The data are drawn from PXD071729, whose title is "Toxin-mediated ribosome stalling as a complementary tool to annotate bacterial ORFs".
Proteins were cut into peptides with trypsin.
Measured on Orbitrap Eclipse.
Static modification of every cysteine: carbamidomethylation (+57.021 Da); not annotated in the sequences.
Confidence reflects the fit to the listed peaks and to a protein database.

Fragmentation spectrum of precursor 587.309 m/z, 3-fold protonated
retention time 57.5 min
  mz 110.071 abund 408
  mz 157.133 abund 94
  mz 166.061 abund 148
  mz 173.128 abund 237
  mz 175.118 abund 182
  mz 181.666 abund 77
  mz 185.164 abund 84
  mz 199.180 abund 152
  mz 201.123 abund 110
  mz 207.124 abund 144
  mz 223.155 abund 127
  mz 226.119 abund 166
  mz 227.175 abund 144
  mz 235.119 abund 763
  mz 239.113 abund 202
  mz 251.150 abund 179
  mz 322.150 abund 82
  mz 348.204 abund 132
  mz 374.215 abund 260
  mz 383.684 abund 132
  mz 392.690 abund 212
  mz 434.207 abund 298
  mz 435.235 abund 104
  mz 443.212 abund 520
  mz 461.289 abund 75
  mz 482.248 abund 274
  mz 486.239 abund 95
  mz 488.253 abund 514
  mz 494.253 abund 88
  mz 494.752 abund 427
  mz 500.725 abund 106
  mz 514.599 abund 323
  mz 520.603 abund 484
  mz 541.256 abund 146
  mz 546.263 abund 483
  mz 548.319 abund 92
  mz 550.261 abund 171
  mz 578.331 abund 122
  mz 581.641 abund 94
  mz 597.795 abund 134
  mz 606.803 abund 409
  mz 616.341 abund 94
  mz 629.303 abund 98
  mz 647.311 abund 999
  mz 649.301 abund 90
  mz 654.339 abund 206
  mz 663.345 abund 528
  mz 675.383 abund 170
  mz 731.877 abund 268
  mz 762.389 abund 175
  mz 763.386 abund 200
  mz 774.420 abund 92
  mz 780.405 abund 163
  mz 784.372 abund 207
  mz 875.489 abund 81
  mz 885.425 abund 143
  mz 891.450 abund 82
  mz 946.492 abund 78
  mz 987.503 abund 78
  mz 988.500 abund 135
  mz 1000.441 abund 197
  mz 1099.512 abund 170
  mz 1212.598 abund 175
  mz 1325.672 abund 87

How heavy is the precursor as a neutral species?
1758.905 Da = 3 × (m/z − 1.00728).

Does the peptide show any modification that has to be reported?
No, there is none to report.

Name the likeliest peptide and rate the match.
- LSPHLLVDTHTGDQAR, 0.99

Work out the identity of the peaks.
647.31 → y6
235.12 → int(PH)
663.35 → y12++
443.21 → y8++
488.25 → y13+++
520.60 → y14+++
546.26 → y5
606.80 → y11++
110.07 → imm. H
434.21 → y8-H2O++
731.88 → y13++
374.22 → y3
173.13 → a2
392.69 → y7++
784.37 → y7
654.34 → y12-H2O++
239.11 → int(TH)
1000.44 → y9
175.12 → y1
251.15 → int(HL)
1212.60 → y11
550.26 → y10++
675.38 → int(PHLLVD)
1099.51 → y10
780.41 → y14++
199.18 → int(LL-CO)
541.26 → y10-H2O++
227.18 → int(LL)
207.12 → int(PH-CO)
885.43 → y8
597.80 → y11-H2O++
383.68 → y7-H2O++
348.20 → int(PHL)
223.16 → int(HL-CO)
201.12 → b2
500.73 → y9++
435.24 → b4
629.30 → y6-H2O
548.32 → b5
1325.67 → y12
322.15 → int(SPH)
875.49 → b8
461.29 → int(PHLL)